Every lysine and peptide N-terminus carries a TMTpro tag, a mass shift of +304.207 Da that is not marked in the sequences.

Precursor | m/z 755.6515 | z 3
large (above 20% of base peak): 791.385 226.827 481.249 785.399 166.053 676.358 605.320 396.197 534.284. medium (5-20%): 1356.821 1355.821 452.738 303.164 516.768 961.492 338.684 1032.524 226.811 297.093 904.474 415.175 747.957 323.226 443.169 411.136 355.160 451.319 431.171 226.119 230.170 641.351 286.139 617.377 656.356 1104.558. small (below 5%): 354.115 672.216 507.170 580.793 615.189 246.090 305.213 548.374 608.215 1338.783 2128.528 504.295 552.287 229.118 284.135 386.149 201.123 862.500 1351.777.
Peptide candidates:
1. NDAADLGAAGGMGGMGGM(ox)GGMM(ox)	95%
Modified residues: oxidation on M18 and oxidation on M22
Molecular formula: C81[13C]7H146N24[15N]2O33S5
Calculated monoisotopic mass: 2263.9325 Da
Bonds covered: 13 of 21
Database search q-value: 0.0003
Precursor neutral mass: 2263.933 Da
Matched peaks:
ion	m/z
b5	791.39
y1	166.05
b4	676.36
b3	605.32
b2	534.28
b7	961.49
b8	1032.52
y2	297.09
b6	904.47
y4	411.14
internal-DLG	286.14
y3	354.12
y7	672.22
y6	615.19
internal-GGM	246.09
intact tag	305.21
y7-CH4SO	608.22

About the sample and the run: Digestion protease: trypsin. Measured on Orbitrap Fusion Lumos.